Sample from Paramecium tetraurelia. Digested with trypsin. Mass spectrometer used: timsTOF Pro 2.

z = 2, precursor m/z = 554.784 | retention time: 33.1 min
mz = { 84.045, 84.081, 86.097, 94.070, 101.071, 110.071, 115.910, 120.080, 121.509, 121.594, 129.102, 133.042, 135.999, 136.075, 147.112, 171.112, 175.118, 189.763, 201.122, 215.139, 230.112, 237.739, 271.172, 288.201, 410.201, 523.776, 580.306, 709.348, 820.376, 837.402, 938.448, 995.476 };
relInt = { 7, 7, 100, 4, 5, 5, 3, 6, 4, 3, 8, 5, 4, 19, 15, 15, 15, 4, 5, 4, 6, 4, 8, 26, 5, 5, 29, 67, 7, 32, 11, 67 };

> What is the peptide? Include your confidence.
IGTQEYELR [near certain, 99%]

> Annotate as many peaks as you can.
imm(E-H2O) = 84.045, imm(L/I) = 86.097, imm(Q) = 101.071, imm(Y) = 136.075, b2 = 171.112, y1 = 175.118, int(TQ) = 230.112, y2-NH3 = 271.172, y2 = 288.201, y6-H2O++ = 410.201, y4 = 580.306, y5 = 709.348, y6-NH3 = 820.376, y6 = 837.402, y7 = 938.448, y8 = 995.476

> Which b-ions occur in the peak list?
b2.